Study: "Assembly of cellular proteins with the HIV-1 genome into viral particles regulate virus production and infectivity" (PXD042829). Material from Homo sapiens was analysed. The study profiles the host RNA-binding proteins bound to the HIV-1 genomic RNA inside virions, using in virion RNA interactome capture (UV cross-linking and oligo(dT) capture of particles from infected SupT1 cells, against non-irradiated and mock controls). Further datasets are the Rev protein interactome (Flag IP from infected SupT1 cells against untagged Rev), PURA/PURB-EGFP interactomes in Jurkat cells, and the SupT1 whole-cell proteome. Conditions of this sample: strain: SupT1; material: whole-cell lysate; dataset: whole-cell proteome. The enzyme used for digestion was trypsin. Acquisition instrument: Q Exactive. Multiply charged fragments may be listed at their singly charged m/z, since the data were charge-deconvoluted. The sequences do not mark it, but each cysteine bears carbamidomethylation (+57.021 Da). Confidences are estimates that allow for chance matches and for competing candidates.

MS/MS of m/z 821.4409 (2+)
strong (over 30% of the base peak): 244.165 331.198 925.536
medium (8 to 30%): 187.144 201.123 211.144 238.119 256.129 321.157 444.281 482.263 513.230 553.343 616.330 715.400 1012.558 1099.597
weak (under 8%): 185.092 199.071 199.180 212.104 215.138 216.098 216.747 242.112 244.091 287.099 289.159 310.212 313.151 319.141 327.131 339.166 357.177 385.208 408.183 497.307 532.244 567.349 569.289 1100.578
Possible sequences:
#1 SVPGTTSSPLVGDISPK	0.98
Mods: none | Formula: C71H120N18O26 | Precursor error: +3.1 ppm | Intensity explained: 71% | Bonds covered: 8 of 16 | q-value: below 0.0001 | Taxon: Homo sapiens | Precursor neutral mass: 1640.867 Da | Order not fixed by the main ion series: S1-T6, P9-L10, G12-D13, P16-K17
Fragment assignments:
| m/z | ion |
|---|---|
| 244.165 | y2 |
| 331.198 | y3 |
| 444.281 | y4 |
| 616.330 | y6 |
| 715.400 | y7 |
| 925.536 | y9 |
| 1012.558 | y10 |
| 1099.597 | y11 |
| 185.092 | SP internal |
| 201.123 | IS internal |
| 211.144 | PL internal |
| 238.119 | PGT-H2O internal |
| 256.129 | PGT internal |
| 310.212 | PLV internal |
| 357.177 | PGTT internal |
| 385.208 | SSPL internal |
| 482.263 | PLVGD internal |